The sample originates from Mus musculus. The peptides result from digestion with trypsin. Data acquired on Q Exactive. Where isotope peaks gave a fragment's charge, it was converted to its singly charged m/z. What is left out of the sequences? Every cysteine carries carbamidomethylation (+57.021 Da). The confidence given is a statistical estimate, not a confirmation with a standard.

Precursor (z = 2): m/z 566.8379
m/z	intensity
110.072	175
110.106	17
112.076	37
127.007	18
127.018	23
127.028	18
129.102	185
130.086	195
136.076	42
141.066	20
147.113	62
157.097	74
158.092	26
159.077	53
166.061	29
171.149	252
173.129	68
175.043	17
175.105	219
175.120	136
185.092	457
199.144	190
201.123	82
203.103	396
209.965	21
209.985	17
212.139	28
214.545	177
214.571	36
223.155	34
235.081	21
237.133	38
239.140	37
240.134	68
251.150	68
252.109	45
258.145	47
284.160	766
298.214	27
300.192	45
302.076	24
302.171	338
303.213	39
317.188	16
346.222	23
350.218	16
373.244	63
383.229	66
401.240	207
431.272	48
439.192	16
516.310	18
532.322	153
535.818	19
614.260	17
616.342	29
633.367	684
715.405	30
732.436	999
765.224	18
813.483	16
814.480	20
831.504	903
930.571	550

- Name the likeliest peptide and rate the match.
  TTVVVTTQKR, 0.99

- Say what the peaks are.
  175.120 is y1 | 303.213 is y2 | 431.272 is y3 | 532.322 is y4 | 633.367 is y5 | 317.188 is y5^2 | 732.436 is y6 | 831.504 is y7 | 930.571 is y8 | 516.310 is y9^2 | 203.103 is b2 | 302.171 is b3 | 401.240 is b4 | 158.092 is y1-NH3 | 616.342 is y5-NH3 | 715.405 is y6-NH3 | 814.480 is y7-NH3 | 185.092 is b2-H2O | 284.160 is b3-H2O | 383.229 is b4-H2O | 373.244 is a4 | 171.149 is internal-VV-CO | 173.129 is internal-TV-CO | 199.144 is internal-VV | 201.123 is internal-TV | 298.214 is internal-VVV | 300.192 is internal-TVV

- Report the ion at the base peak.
  Ion: y6. m/z: 732.436. Corresponds to the last 6 residues (VTTQKR), charge 1+.

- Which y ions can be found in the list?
  y1, y2, y3, y4, y5, y6, y7, y8 and y9.

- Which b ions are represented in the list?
  b2, b3 and b4.